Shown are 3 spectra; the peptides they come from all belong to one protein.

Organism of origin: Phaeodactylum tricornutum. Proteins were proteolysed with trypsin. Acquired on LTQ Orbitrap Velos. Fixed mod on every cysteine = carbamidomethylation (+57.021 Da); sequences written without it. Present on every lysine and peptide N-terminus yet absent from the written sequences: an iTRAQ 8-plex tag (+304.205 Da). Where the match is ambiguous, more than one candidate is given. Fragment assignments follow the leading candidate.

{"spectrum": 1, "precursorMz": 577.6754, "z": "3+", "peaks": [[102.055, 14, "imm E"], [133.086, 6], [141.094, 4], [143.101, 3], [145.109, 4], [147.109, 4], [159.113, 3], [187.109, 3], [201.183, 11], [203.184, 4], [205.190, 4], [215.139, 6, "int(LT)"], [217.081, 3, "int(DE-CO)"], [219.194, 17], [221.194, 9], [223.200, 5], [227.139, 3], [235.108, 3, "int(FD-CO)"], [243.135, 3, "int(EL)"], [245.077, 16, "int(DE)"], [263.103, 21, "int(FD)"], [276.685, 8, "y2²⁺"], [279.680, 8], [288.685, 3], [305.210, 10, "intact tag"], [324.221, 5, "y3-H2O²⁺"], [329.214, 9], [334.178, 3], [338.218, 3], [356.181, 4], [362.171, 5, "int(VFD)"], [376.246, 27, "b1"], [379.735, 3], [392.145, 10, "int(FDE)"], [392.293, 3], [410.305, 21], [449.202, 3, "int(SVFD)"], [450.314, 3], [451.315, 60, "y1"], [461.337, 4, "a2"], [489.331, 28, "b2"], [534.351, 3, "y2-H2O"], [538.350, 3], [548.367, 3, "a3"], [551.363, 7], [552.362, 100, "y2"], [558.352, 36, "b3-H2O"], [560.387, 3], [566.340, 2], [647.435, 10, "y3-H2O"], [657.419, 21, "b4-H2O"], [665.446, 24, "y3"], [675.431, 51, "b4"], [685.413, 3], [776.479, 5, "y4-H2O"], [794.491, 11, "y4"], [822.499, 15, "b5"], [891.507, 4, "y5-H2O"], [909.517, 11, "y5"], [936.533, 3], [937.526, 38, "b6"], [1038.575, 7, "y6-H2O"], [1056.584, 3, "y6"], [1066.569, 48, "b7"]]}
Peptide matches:
* ALSVFDELTK [99%]

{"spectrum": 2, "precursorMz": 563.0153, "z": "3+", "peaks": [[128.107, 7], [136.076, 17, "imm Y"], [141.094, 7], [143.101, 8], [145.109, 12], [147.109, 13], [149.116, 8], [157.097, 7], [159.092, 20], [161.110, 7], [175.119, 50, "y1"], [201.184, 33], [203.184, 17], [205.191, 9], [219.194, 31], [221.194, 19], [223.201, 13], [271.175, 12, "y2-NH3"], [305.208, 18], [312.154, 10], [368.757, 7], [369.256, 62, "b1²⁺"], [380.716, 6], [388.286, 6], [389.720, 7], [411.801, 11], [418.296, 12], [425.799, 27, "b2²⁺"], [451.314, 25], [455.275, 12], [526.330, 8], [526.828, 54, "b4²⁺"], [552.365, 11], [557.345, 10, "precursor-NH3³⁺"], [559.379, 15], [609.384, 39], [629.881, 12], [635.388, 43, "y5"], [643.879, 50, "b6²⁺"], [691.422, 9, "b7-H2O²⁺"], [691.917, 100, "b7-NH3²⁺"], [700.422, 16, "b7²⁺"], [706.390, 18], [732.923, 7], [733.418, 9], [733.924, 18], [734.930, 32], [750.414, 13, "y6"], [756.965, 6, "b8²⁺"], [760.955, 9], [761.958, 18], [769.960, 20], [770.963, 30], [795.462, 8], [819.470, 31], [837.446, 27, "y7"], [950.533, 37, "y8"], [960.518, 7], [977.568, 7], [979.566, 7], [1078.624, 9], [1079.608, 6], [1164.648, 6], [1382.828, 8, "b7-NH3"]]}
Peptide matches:
* KLSDAYILR [99%]

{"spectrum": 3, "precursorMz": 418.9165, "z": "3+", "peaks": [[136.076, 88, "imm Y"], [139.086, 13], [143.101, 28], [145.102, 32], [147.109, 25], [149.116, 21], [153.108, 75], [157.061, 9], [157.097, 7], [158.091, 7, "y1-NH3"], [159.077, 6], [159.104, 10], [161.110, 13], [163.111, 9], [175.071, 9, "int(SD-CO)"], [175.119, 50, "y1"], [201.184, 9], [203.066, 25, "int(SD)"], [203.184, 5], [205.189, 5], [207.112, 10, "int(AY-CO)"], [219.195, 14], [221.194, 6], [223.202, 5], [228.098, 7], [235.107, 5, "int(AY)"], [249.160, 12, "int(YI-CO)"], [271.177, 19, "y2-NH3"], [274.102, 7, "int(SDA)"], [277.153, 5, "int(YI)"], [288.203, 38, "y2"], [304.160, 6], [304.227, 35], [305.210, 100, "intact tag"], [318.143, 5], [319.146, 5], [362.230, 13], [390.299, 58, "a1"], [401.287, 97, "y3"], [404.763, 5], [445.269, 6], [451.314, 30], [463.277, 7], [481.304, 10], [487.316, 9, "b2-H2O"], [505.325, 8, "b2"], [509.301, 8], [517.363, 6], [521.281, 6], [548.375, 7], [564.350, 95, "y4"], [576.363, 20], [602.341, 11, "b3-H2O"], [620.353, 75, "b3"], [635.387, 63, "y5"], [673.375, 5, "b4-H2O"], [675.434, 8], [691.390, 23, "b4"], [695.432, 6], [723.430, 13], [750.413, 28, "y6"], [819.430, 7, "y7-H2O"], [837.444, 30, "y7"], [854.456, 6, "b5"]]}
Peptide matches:
* LSDAYILR [99%]

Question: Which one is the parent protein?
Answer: Large ribosomal subunit protein uL2c (rpl2, A0T0I1).

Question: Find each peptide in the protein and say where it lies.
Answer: ALSVFDELTK (17-26), KLSDAYILR (264-272), LSDAYILR (265-272).

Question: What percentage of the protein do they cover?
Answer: Sequence coverage: 19/275 residues, 7%.